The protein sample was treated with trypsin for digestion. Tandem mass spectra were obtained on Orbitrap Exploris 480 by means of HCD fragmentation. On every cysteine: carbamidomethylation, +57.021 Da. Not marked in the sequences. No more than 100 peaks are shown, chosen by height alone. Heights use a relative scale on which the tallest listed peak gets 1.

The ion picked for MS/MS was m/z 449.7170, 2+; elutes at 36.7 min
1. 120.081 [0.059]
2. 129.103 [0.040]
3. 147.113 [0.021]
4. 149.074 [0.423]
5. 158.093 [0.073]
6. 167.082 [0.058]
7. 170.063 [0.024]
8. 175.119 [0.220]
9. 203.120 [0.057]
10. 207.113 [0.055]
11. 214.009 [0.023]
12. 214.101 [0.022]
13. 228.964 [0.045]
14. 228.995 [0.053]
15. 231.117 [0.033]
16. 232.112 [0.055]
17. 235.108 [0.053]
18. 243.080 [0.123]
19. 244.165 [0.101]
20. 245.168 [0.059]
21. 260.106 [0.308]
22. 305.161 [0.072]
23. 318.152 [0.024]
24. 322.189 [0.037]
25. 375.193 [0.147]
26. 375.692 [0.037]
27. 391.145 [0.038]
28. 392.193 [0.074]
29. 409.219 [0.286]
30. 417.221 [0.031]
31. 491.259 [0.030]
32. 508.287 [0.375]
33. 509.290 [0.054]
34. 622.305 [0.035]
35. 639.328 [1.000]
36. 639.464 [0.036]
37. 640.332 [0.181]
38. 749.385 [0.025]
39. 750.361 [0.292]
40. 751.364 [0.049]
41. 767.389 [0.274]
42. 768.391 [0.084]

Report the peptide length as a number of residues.
Residues: 7.

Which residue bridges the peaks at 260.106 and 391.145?
Observed 131.039, residue mass 131.040, matched to methionine (M).

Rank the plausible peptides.
MQMVSFR (confidence 0.99)

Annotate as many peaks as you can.
120.081 = imm(F), 158.093 = y1-NH3, 175.119 = y1, 203.120 = internal MV-CO, 207.113 = internal SF-CO, 231.117 = internal MV, 232.112 = a2, 235.108 = internal SF, 243.080 = b2-NH3, 260.106 = b2, 305.161 = y2-NH3, 322.189 = y2, 375.193 = y6-H2O(2+), 375.692 = y6-H2O(2+) M+1, 391.145 = b3, 392.193 = y3-NH3, 409.219 = y3, 491.259 = y4-NH3, 508.287 = y4, 509.290 = y4 M+1, 622.305 = y5-NH3, 639.328 = y5, 640.332 = y5 M+1, 750.361 = y6-NH3, 751.364 = y6-NH3 M+1, 767.389 = y6, 768.391 = y6 M+1

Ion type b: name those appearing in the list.
b2 and b3.

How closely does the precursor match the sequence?
Compared with the calculated m/z (449.7173), the error amounts to -0.7 ppm.